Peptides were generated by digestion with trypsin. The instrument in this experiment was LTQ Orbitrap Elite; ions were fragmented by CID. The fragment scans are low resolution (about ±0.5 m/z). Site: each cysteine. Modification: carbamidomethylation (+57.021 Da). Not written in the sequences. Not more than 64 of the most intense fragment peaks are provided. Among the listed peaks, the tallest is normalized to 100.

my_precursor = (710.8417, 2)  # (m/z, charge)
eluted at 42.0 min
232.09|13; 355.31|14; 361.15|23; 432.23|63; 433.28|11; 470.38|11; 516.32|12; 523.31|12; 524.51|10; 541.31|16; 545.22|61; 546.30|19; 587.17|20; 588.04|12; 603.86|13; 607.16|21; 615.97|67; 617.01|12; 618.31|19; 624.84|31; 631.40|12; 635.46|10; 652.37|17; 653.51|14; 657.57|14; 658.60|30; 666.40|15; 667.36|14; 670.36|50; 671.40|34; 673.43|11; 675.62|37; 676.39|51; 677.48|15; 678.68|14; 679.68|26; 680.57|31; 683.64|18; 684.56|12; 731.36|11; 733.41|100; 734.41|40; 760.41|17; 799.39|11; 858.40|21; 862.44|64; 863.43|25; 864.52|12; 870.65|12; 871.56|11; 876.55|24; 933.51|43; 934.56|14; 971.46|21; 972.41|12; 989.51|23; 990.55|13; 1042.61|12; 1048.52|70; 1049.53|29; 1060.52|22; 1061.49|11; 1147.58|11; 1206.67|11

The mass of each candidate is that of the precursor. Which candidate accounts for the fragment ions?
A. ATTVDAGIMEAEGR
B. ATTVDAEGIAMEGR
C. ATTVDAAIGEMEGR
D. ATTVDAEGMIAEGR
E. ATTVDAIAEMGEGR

Answer: D

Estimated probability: 99%
Assignments: 232.09 (y2+), 355.31 (b4-H2O+), 361.15 (y3+), 432.23 (y4+), 433.28 (y4+ iso1), 541.31 (b6-H2O+), 545.22 (y5+), 546.30 (y5+ iso1), 624.84 (y12++), 670.36 (b7-H2O+), 675.62 (y13++), 676.39 (y6+), 677.48 (y6+ iso1), 733.41 (y7+), 734.41 (y7+ iso1), 858.40 (b9-H2O+), 862.44 (y8+), 863.43 (y8+ iso1), 876.55 (b9+), 933.51 (y9+), 934.56 (y9+ iso1), 971.46 (b10-H2O+), 972.41 (b10-H2O+ iso1), 989.51 (b10+), 990.55 (b10+ iso1), 1042.61 (b11-H2O+), 1048.52 (y10+), 1049.53 (y10+ iso1), 1060.52 (b11+), 1061.49 (b11+ iso1), 1147.58 (y11+)